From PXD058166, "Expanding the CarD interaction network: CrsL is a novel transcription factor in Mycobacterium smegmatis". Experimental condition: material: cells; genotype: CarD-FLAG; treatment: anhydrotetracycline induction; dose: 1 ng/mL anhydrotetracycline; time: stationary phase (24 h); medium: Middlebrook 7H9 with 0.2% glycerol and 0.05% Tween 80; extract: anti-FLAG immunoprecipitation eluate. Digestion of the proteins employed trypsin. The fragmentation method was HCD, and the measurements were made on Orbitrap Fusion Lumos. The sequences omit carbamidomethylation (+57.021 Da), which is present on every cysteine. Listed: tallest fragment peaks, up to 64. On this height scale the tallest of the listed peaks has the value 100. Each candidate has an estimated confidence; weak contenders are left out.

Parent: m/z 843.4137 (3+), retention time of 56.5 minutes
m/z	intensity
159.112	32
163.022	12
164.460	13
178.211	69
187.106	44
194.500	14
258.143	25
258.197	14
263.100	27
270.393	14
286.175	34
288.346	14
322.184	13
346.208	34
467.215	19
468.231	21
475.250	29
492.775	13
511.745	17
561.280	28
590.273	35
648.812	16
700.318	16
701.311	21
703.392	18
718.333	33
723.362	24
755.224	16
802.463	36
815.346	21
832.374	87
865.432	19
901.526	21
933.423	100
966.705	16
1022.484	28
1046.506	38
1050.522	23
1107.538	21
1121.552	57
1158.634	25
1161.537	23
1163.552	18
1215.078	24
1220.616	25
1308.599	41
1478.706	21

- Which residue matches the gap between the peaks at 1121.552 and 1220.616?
  The residue matching the gap of 99.064 is valine (V), residue mass 99.068.

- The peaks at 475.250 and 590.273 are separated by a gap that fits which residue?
  With a residue mass of 115.027, aspartate (D) matches the gap of 115.023.

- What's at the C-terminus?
  K, that is, lysine.

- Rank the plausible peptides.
  VSQDDALAHLAVFDLTNQDEAQK
ID confidence: 99%

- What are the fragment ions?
  346.208 (y3); 475.250 (y4); 590.273 (y5); 718.333 (y6); 832.374 (y7); 933.423 (y8); 467.215 (y8 2+); 1046.506 (y9); 1161.537 (y10); 1308.599 (y11); 1478.706 (y13); 1107.538 (y20 2+); 1215.078 (y22 2+); 187.106 (b2); 1050.522 (b10); 1121.552 (b11); 561.280 (b11 2+); 1220.616 (b12); 258.143 (y2-NH3); 700.318 (y6-H2O); 701.311 (y6-NH3); 815.346 (y7-NH3); 159.112 (a2); 263.100 (int(FD)); 322.184 (int(LAH))
Looks chimeric with: SVVLEEQVVDTVLQK (2+, m/z 843.47): 286.175 (b3); 703.392 (y6); 802.463 (y7); 901.526 (y8); 1158.634 (y10)